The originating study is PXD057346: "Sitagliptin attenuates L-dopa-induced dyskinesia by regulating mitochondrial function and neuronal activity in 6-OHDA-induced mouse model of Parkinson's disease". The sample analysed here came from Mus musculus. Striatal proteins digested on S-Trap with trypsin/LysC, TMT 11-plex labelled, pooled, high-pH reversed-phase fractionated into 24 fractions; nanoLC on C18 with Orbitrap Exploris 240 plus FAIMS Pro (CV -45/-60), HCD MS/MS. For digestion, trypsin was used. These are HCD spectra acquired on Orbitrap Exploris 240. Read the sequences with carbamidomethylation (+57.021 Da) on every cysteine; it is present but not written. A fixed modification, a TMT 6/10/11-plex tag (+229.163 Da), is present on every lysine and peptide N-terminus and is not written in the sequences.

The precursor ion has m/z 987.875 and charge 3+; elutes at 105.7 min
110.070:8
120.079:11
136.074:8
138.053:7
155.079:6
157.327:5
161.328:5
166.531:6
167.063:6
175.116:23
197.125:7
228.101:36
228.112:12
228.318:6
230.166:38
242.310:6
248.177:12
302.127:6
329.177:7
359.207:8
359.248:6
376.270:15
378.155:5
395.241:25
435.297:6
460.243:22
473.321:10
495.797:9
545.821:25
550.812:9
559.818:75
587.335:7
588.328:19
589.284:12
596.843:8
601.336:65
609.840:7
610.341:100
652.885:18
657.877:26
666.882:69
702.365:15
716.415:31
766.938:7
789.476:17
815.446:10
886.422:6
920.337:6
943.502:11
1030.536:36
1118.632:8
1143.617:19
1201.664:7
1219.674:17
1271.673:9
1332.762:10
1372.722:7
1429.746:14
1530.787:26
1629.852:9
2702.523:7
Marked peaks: 175.116 (y(1)), 460.243 (y(4)), 589.284 (y(5)), 702.365 (y(6)), 815.446 (y(7)), 943.502 (y(8)), 1030.536 (y(9)), 1143.617 (y(10)), 1271.673 (y(11)), 1372.722 (y(12)), 1429.746 (y(13)), 1530.787 (y(14)), 1629.852 (y(15)), 789.476 (b(3)), 395.241 (b(3)^2+), 1118.632 (b(6)), 559.818 (b(6)^2+), 1219.674 (b(7)), 610.341 (b(7)^2+), 1332.762 (b(8)), 666.882 (b(8)^2+), 716.415 (b(9)^2+), 766.938 (b(10)^2+), 550.812 (b(6)-H2O^2+), 1201.664 (b(7)-H2O), 601.336 (b(7)-H2O^2+), 657.877 (b(8)-H2O^2+), 329.177 (internal QLS), 230.166 (cleaved tag)
Match: KSDVTETLVTGTQLSQLIEGLDR 99%
Modifications: only the fixed ones; Chemical formula: C122[13C]8H223N31[15N]2O44; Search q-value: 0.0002; Source protein: Neogenin (Neo1, P97798); Protein's organism: Mus musculus; Neutral mass: 2960.603 Da; Residues whose order the peaks leave open: K1-D3, V4-E6, G20-D22